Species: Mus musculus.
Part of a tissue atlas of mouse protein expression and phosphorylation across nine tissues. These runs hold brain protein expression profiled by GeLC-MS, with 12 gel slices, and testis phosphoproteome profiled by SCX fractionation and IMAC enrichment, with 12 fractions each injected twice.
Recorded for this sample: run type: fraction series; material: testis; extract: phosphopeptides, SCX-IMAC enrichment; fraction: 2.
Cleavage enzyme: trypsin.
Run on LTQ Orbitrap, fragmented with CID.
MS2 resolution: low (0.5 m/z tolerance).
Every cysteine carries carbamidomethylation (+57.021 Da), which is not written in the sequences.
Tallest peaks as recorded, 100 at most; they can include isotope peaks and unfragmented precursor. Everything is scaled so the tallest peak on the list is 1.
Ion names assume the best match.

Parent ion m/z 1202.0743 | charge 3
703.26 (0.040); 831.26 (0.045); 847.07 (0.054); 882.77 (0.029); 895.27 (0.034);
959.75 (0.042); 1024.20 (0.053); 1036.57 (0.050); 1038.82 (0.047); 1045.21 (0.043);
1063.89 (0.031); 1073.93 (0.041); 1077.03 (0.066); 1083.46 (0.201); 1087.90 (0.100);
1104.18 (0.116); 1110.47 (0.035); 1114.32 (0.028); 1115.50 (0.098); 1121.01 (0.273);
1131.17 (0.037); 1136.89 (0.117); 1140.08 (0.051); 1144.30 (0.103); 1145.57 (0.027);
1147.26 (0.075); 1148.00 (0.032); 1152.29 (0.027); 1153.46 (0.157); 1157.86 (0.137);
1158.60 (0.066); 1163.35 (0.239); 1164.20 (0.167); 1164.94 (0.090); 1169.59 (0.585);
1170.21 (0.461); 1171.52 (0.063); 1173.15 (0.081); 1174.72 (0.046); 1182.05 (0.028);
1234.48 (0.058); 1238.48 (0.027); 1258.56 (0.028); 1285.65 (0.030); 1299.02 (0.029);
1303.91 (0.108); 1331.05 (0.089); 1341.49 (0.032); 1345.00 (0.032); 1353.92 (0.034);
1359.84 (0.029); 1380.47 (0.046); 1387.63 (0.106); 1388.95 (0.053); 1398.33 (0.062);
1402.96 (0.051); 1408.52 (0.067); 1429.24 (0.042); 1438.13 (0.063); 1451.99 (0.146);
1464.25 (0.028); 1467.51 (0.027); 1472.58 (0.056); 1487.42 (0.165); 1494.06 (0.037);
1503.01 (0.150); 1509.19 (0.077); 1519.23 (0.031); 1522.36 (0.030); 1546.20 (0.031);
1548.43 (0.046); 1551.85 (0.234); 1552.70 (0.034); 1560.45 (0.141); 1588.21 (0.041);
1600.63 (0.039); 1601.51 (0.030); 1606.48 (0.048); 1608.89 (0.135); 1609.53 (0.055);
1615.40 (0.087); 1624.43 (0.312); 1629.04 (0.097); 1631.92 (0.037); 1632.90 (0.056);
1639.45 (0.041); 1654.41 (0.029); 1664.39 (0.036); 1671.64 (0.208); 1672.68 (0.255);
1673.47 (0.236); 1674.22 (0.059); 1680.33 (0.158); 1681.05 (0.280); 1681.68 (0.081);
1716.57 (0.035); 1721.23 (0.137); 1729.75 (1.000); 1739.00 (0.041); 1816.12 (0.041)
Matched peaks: y7+ = 703.26, y10+ +DT[Phospho]D = 1114.32, y21++ = 1331.05, y22++ +L = 1387.63, y24++ +GL = 1472.58, b8+ = 831.26, b19++ = 1182.05, b21++ +QD = 1303.91, b24++ +T[Phospho]DA = 1487.42, b25++ +E = 1551.85, b26++ +D = 1608.89, b29++ +GAL = 1729.75, b29+++ = 1153.46, y11-H3PO4+ = 1144.30, b19-H2O++ = 1173.15, b22-H3PO4++ = 1345.00, b24-H3PO4++ = 1438.13, b26-H3PO4++ = 1560.45, b28-H3PO4++ = 1624.43, b29-H3PO4++ = 1681.05, b29-H3PO4+++ = 1121.01, precursor-H3PO4+++ = 1169.59
Leading candidate: DDGDEEGLLT[Phospho]HS[Phospho]EEELEHS[Phospho]QDT[Phospho]DAEDGALQ - 0.70
Observed mass: 3603.201 Da